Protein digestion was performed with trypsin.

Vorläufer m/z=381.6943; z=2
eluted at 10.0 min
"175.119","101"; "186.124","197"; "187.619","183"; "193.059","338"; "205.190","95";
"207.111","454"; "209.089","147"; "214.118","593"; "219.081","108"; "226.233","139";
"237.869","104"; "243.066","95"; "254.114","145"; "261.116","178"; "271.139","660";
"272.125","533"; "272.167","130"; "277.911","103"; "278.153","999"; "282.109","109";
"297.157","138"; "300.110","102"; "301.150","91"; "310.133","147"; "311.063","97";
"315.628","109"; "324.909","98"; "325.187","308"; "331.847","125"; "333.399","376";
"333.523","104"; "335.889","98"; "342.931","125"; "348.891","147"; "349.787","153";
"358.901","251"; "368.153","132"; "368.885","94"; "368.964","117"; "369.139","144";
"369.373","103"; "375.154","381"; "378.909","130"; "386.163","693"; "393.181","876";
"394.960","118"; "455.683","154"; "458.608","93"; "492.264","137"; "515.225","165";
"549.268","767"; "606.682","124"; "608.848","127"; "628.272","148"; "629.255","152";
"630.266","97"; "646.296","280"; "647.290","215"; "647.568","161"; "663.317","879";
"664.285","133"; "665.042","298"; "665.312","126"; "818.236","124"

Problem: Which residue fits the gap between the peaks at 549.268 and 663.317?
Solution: The distance between the peaks is 114.049, which fits the residue mass of asparagine (N), 114.043.

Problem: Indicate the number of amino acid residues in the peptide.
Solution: A total of 7 residues.

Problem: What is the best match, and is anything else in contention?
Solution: VNGVDMK
Est. probability: 98%

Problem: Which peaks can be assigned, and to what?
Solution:
y(2) 278.153
y(3) 393.181
y(5) 549.268
y(6) 663.317
b(2) 214.118
b(3) 271.139
y(6)-NH3 646.296
b(3)-NH3 254.114
a(2) 186.124
internal GVD 272.125
internal NGVD 386.163
y(6)-NH3 13C 647.290